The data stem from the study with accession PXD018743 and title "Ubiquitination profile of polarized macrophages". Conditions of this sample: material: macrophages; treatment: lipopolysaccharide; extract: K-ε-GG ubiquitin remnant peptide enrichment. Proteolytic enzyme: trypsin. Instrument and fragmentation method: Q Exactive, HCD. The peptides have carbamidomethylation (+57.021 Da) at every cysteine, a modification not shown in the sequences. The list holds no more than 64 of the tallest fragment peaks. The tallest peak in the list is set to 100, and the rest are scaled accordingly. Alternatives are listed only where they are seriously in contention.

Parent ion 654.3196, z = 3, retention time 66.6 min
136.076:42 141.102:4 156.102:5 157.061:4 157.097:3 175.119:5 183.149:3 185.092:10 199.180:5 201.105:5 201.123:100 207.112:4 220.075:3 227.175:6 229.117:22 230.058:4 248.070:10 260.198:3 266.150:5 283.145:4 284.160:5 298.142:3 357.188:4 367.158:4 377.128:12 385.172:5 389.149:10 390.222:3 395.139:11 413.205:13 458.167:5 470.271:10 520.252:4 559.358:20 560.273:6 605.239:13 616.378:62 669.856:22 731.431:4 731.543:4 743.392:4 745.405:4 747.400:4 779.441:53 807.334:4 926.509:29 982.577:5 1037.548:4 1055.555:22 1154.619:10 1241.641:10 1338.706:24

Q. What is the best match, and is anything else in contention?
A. DICSFPSVEFYGGK[GG]LK - firm, 99%

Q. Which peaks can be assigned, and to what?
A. y2 (260.198) | y4 (559.358) | y5 (616.378) | y6 (779.441) | y6++ (390.222) | y7 (926.509) | y8 (1055.555) | y9 (1154.619) | y10 (1241.641) | y11 (1338.706) | y11++ (669.856) | y12++ (743.392) | b2 (229.117) | b3 (389.149) | b7 (807.334) | y8-H2O (1037.548) | b4-H2O (458.167) | b5-H2O (605.239) | a2 (201.123) | int. PS-CO (157.097) | int. PS (185.092) | int. CS-CO (220.075) | int. CS-H2O (230.058) | int. CS (248.070) | int. PSV-H2O (266.150) | int. PSV (284.160) | int. GGK[GG] (357.188) | int. CSF-H2O (377.128) | int. CSF (395.139) | int. PSVE (413.205) | int. GGK[GG]L (470.271) | int. YGGK[GG] (520.252) | int. PSVEF (560.273) | immonium Y (136.076)

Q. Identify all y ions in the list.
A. y2, y4, y5, y6, y7, y8, y9, y10, y11 and y12.

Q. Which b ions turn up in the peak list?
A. b2, b3 and b7.

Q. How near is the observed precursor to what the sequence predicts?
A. From the calculated m/z, 654.3206, an error of -1.6 ppm follows.

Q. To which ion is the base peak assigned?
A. m/z: 201.123 | Ion: a2 | Description: the first 2 residues (DI), charge 1+, minus CO